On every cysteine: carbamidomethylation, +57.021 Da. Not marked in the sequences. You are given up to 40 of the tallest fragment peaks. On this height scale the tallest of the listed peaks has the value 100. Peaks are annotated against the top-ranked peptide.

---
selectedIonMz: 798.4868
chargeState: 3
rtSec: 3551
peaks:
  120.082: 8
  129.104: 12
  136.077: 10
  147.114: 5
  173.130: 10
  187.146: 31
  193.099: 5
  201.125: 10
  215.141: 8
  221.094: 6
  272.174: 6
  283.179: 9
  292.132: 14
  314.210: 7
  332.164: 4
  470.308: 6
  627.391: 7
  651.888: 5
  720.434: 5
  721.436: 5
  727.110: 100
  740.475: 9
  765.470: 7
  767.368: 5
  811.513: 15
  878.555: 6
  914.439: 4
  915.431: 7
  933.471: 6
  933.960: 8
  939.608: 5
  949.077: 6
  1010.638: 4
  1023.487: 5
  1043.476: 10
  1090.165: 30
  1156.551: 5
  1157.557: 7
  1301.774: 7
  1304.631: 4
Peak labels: imm. Y (136.077), a2 (187.146), b2 (215.141), y2 (272.174), internal PGK (283.179), internal GAY (292.132), y8 2+ (470.308), y5 (627.391), y20 3+ (727.110), y6 (740.475), y7 (811.513), y8 (939.608), y17 2+ (949.077), y9 (1010.638), y20 2+ (1090.165), y12 (1301.774)
Peptide call: TIPGKQQLLIGAYAKALEIIPR (fairly confident)
Monoisotopic mass: 2392.4206 Da | Error: +7.5 ppm | Intensity explained: 63% | Bond coverage: 9 of 21 | Protein match: T-complex protein 1 subunit eta (CCT7, Q99832)

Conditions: Material from Homo sapiens was analysed. The protein sample was treated with trypsin for digestion. Tandem mass spectra were obtained by HCD.